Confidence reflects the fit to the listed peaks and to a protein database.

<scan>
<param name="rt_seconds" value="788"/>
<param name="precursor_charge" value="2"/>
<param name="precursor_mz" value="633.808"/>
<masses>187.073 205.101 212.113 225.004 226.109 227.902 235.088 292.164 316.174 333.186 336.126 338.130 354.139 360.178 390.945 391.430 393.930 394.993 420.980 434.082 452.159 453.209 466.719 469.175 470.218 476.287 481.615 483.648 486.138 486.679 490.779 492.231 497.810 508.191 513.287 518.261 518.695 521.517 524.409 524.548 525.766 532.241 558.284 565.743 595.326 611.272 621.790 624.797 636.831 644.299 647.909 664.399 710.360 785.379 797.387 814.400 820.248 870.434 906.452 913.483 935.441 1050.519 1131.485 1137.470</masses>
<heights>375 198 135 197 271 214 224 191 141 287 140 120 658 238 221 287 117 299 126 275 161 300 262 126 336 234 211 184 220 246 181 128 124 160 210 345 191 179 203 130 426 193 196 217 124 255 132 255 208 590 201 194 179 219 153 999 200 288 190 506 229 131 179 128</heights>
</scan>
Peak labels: 336.126 b3-H2O, 354.139 b3, 453.209 b4, 525.766 y10++, 532.241 b10++, 624.797 p-H2O++, 644.299 y6, 797.387 b8, 814.400 y8, 913.483 y9, 1050.519 y10
Candidates, best first: {"ESHVGISSHEGK": "very high, 99%"}
Bonds covered: 6 of 11
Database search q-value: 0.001
Protein match: 1,4-alpha-glucan branching enzyme (Gbe1, A0A0G2JTB2)
Taxon: Rattus norvegicus
Neutral mass: 1265.601 Da
Cleavage: one end was not made by the enzyme

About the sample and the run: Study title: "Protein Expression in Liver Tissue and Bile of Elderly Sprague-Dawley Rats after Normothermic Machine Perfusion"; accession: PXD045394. Sample: Rattus norvegicus. Sample details: strain: Sprague-Dawley; material: liver tissue. Digestion protease: trypsin. Which instrument? impact II.